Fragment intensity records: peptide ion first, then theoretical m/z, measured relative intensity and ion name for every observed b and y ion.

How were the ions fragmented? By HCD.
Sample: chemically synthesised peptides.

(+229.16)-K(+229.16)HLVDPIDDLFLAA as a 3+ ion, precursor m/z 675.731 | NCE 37
746.432 100 [b9^2]
526.337 66 [b5^2]
802.974 27 [b10^2]
574.863 10 [b6^2]
688.919 10 [b8^2]
468.823 9 [b4^2]
631.405 7 [b7^2]
161.092 5 [y2]
419.289 5 [b3^2]
1051.666 5 [b5]
362.747 3 [b2^2]
876.508 3 [b11^2]
587.428 2 [b1]
936.639 2 [b4]
274.176 1 [y3]
837.571 1 [b3]

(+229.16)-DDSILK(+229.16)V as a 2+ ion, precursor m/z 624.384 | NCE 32
565.845 100 [b6^2]
460.224 95 [b2]
788.544 55 [y5]
588.428 34 [y3]
345.197 32 [b1]
660.340 31 [b4]
475.344 28 [y2]
773.424 21 [b5]
547.256 19 [b3]
903.571 17 [y6]
701.512 10 [y4]

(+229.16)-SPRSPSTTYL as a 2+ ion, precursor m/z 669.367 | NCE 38
522.288 100 [b8^2]
295.165 82 [y2]
317.202 71 [b1]
603.819 68 [b9^2]
1021.531 44 [y9]
471.764 25 [b7^2]
1043.568 22 [b8]
132.102 18 [y1]
570.356 17 [b3]
421.240 14 [b6^2]
657.388 11 [b4]
942.521 11 [b7]
681.345 10 [y6]
396.213 6 [y3]
841.473 5 [b6]
1206.632 5 [b9]

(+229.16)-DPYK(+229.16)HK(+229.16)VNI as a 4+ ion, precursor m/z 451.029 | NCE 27
486.301 100 [b6^3]
345.197 56 [b1]
481.789 15 [b4^2]
519.324 13 [b7^3]
557.338 8 [b8^3]
367.215 7 [b5^3]
420.269 5 [y5^2]
246.145 3 [y2]
442.250 3 [b2]
702.471 3 [y4]
550.319 2 [b5^2]
598.898 2 [y6^2]
839.530 2 [y5]

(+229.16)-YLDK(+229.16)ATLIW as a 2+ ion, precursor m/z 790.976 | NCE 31
688.931 100 [b8^2]
632.389 88 [b7^2]
575.847 35 [b6^2]
621.345 21 [b3]
960.608 15 [y6]
525.323 8 [b5^2]
1188.719 6 [y8]
393.234 5 [b1]
1263.771 5 [b7]
489.805 4 [b4^2]
506.318 4 [b2]
1075.635 4 [y7]
1150.687 4 [b6]
205.097 3 [y1]
318.181 3 [y2]
1049.640 2 [b5]
1376.855 2 [b8]
978.602 1 [b4]

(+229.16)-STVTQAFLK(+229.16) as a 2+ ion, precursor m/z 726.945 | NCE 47
418.250 100 [b2]
317.202 75 [b1]
376.276 66 [y1]
517.318 50 [b3]
746.425 39 [b5]
618.366 36 [b4]
817.462 18 [b6]
636.428 16 [y3]
707.465 13 [y4]
518.324 6 [y7^2]
936.572 6 [y6]
964.530 4 [b7]
835.524 2 [y5]

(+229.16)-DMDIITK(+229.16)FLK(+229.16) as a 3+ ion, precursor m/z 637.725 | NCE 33
660.955 100 [y7^2]
591.265 55 [b3]
376.276 25 [y1]
547.871 22 [y5^2]
345.197 19 [b1]
604.413 17 [y6^2]
711.907 16 [b8^2]
636.428 15 [y3]
768.449 15 [b9^2]
783.988 15 [y9^2]
497.347 14 [y4^2]
489.360 12 [y2]
704.349 12 [b4]
718.468 11 [y8^2]
476.238 6 [b2]
817.433 6 [b5]
918.480 2 [b6]
1094.734 2 [y5]

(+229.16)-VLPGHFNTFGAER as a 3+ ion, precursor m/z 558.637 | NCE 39
596.397 100 [b4]
442.323 41 [b2]
794.379 32 [y7]
367.232 28 [b5^2]
329.239 23 [b1]
175.119 20 [y1]
941.448 20 [y8]
579.289 15 [y5]
680.336 15 [y6]
432.220 12 [y4]
733.456 9 [b5]
497.787 8 [b7^2]
440.766 6 [b6^2]
616.794 3 [y11^2]
304.162 2 [y2]
375.199 2 [y3]
539.757 2 [y9^2]
548.311 2 [b8^2]
650.356 2 [b10^2]

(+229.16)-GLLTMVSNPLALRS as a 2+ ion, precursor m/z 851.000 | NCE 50
287.192 100 [b1]
400.276 67 [b2]
614.407 62 [b4]
513.360 48 [b3]
745.448 39 [b5]
844.516 11 [b6]
262.151 9 [y2]
446.272 6 [y4]
656.409 6 [y6]
931.548 6 [b7]
1045.591 6 [b8]
375.235 5 [y3]
770.452 3 [y7]
429.246 2 [y8^2]
857.484 2 [y8]
956.552 1 [y9]
1087.593 1 [y10]